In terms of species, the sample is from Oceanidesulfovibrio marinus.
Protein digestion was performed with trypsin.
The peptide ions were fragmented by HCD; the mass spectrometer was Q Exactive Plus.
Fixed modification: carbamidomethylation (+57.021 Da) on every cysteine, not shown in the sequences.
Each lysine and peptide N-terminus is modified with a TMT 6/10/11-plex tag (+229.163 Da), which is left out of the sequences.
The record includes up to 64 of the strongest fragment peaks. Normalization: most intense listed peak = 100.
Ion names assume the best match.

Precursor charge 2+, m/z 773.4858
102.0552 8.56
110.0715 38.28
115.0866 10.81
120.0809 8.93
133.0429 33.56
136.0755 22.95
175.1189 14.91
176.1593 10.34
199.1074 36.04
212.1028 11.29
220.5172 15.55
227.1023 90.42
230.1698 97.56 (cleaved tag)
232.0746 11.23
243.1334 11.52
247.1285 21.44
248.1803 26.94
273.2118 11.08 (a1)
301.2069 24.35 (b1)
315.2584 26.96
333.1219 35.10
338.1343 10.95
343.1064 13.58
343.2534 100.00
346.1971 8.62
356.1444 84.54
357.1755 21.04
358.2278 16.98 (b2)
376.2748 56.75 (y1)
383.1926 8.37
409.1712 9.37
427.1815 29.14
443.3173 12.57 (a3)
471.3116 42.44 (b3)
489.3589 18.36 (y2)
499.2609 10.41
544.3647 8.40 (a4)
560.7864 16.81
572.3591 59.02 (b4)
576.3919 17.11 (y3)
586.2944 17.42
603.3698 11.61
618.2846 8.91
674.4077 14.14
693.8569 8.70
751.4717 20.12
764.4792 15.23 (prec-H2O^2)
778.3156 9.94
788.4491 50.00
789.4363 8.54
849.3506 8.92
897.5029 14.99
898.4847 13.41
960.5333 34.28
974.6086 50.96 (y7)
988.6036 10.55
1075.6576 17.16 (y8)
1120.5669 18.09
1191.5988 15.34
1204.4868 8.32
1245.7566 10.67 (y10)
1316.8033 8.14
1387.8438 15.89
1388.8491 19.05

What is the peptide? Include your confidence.
AGLTPSTLSLK [almost certain, 99%]

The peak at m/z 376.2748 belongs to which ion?
The m/z 376.2748 peak is y1, meaning the last residue (K), charge 1+.

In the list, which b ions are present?
b1, b2, b3 and b4.

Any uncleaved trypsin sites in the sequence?
No missed sites.

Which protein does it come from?
glutamate synthase (NADPH) (DQK91_01380, A0A6P1ZLD3), residues 5 to 15.